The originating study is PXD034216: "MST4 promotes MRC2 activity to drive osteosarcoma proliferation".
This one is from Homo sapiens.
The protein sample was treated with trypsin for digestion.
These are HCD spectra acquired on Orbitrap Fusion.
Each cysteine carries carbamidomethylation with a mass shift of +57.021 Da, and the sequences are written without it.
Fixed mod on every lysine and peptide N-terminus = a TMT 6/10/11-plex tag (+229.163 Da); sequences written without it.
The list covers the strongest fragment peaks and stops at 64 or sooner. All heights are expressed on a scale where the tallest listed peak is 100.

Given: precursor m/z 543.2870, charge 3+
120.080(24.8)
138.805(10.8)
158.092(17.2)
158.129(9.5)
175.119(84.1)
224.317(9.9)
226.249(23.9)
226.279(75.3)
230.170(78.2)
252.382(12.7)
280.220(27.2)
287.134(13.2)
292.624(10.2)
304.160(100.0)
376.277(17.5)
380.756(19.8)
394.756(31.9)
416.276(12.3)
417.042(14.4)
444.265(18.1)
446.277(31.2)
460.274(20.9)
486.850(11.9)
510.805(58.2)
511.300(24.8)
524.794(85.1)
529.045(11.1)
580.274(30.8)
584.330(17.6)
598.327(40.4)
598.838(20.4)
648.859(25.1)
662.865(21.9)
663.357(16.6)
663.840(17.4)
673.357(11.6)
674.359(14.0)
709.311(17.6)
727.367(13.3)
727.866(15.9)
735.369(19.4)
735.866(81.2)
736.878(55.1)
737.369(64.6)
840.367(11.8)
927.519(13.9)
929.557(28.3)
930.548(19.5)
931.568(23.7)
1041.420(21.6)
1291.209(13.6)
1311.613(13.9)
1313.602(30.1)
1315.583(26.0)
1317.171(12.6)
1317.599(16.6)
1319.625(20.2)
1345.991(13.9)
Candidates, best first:
1. KSNMEFEER (high, 99%)
PTMs: only the fixed ones
Molecular formula: C64[13C]8H116N16[15N]2O22S
Theoretical neutral mass: 1626.8441 Da
Intensity explained: 39%
Bond coverage: 7 of 8
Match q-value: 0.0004
Source protein: High mobility group protein 20A (HMG20A, Q9NP66)
Taxon: Homo sapiens
Neutral mass: 1626.839 Da
Order not fixed by the main ion series: S2-N3
Labelled peaks:
| m/z | ion |
|---|---|
| 304.160 | y2 |
| 524.794 | b5++ |
| 175.119 | y1 |
| 230.170 | whole tag |
| 598.327 | b6++ |
| 394.756 | b3++ |
| 580.274 | y4 |
| 120.080 | imm(F) |
| 662.865 | b7++ |
| 1041.420 | y8 |
| 460.274 | b4++ |
| 709.311 | y5 |
| 158.092 | y1-NH3 |
| 727.866 | b8++ isotope |
| 727.367 | b8++ |
| 287.134 | y2-NH3 |
| 840.367 | y6 |